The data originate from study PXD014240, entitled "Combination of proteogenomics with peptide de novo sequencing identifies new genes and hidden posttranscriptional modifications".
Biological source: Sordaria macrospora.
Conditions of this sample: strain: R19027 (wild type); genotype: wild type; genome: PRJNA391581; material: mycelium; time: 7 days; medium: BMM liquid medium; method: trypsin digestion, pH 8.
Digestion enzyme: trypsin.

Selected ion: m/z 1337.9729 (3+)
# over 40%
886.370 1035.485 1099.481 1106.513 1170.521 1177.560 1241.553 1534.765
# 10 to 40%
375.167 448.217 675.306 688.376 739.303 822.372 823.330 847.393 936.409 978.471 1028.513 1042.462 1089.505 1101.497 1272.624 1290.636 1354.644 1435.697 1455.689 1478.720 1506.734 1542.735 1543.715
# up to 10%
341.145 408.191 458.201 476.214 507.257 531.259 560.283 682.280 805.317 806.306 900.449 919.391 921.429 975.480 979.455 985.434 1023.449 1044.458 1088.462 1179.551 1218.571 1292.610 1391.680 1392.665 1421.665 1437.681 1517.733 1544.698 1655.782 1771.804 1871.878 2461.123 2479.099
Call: LGFQNKPDQPFYVPYNTMTDLSTLAAGGVFGSM(ox)GSER
Reliability: confident
Not ruled out: -
Theoretical neutral mass: 4010.8819 Da
Precursor mass error: +3.7 ppm
Bond coverage: 19 of 36
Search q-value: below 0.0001
Protein match: Carboxypeptidase (SMACR_06613, A0A8S8ZLP6)
Neutral mass: 4010.897 Da
Assignments:
341.145  PDQ internal
375.167  PYN internal
408.191  PFY internal
448.217  y4
476.214  PYNT internal
507.257  PFYV internal
560.283  b5
675.306  y7-64
682.280  y6
688.376  b6
739.303  y7
822.372  y8-64
886.370  y8
900.449  b8
985.434  y9
1028.513  b9
1035.485  y11-64
1042.462  y10
1099.481  y11
1106.513  y12-64
1170.521  y12
1177.560  y13-64
1241.553  y13
1272.624  b11
1290.636  y14-64
1354.644  y14
1391.680  y15-64
1435.697  b12
1437.681  y15-18
1455.689  y15
1478.720  y16-64
1517.733  b13-17
1534.765  b13
1871.878  y19